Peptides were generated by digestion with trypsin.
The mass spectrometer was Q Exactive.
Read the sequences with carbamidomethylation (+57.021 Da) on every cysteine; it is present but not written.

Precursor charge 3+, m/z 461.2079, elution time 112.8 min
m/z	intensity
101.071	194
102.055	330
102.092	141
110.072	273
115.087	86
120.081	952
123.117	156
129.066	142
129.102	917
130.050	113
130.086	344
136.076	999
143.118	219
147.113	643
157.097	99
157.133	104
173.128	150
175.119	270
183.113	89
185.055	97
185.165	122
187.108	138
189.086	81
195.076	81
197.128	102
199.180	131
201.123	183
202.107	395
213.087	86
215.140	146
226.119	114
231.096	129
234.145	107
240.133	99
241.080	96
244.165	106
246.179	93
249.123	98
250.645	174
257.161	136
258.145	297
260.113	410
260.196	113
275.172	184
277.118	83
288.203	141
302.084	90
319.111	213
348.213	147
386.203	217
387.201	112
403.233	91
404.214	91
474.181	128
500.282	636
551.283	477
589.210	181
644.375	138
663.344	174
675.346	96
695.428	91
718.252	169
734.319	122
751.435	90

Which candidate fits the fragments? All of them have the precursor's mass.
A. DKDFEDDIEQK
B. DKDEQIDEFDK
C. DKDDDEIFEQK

Candidate C: DKDDDEIFEQK.

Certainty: 0.99
Peak identities:
101.071  immonium Q
102.055  immonium E
120.081  immonium F
129.102  y(1)-18
130.086  y(1)-17
147.113  y(1)
226.119  b(2)-18
257.161  y(2)-18
258.145  y(2)-17
275.172  y(2)
386.203  y(3)-18
404.214  y(3)
474.181  b(4)
551.283  y(4)
589.210  b(5)
718.252  b(6)